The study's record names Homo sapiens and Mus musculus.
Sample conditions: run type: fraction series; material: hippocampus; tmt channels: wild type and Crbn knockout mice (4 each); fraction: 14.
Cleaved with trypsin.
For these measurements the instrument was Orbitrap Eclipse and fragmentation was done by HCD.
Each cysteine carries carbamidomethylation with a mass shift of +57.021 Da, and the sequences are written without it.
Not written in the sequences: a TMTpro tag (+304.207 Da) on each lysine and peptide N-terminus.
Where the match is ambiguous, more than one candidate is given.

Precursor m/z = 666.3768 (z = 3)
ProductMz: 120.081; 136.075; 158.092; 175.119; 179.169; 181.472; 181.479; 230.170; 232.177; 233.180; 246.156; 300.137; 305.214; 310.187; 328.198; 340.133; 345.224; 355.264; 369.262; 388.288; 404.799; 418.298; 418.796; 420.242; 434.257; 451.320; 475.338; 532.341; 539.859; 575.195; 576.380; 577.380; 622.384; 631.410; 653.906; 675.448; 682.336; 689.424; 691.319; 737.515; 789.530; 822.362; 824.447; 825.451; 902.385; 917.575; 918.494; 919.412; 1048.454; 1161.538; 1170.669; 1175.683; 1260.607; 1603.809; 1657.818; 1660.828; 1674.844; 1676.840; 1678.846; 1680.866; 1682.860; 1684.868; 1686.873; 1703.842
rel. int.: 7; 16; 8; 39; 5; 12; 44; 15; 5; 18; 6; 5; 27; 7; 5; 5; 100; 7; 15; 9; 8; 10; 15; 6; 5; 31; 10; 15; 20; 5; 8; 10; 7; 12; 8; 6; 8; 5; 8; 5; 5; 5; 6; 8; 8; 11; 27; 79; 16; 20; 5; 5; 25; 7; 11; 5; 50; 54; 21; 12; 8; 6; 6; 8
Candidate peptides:
* KVIEPMACDGLR 99%
Mods: only the fixed ones
Chemical formula: C74[13C]14H151N19[15N]4O24S2
Precursor mass error: -0.5 ppm
Matched intensity: 44%
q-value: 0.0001
Annotation: 158.09 (y1-NH3) | 175.12 (y1) | 300.14 (PMA internal) | 305.21 (whole tag) | 328.20 (y3-NH3) | 345.22 (y3) | 369.26 (b1++) | 418.80 (b2++) | 475.34 (b3++) | 539.86 (b4++) | 575.20 (PMACD internal) | 653.91 (b6++) | 689.42 (b7++) | 691.32 (y6) | 737.52 (b1) | 822.36 (y7) | 902.39 (y8-NH3) | 919.41 (y8) | 1048.45 (y9) | 1161.54 (y10) | 1260.61 (y11)